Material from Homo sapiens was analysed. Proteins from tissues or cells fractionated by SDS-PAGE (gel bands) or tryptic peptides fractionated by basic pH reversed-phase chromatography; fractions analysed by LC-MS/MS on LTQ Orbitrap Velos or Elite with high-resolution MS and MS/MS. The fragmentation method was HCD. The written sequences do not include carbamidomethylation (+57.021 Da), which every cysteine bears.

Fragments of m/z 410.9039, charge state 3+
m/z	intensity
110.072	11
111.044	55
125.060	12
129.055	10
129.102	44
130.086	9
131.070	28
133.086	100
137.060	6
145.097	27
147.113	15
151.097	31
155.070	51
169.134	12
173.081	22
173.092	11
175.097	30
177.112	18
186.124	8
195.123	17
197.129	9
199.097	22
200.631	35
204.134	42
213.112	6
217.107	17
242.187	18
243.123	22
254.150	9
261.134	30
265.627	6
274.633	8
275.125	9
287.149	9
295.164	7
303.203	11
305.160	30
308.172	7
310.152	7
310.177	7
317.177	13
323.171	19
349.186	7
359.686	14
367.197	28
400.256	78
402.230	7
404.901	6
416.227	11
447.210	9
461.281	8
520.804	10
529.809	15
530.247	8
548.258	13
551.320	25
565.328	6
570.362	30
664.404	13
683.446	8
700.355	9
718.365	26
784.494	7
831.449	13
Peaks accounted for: H immonium = 110.072; y1-18 = 129.102; y1-17 = 130.086; a2 = 145.097; y1 = 147.113; b2 = 173.092; y2-18 = 186.124; y4^2 = 200.631; y2 = 204.134; internal PVG = 254.150; b5-18^2 = 265.627; b5^2 = 274.633; y3 = 303.203; b3 = 310.152; b7^2 = 359.686; y4 = 400.256; p-18^3 = 404.901; b8^2 = 416.227; b4 = 447.210; y9^2 = 461.281; y10-18^2 = 520.804; y10^2 = 529.809; b5-18 = 530.247; b5 = 548.258; y11^2 = 565.328; y6 = 570.362; y7 = 683.446; b7-18 = 700.355; b7 = 718.365; y8 = 784.494; b8 = 831.449
Sequence: TAHHTLGLPVGK, 99%
PTMs: none | Chemical formula: C55H91N17O15 | Calculated monoisotopic mass: 1229.6881 Da | Precursor error: +1.5 ppm | Stretches of unproven order: none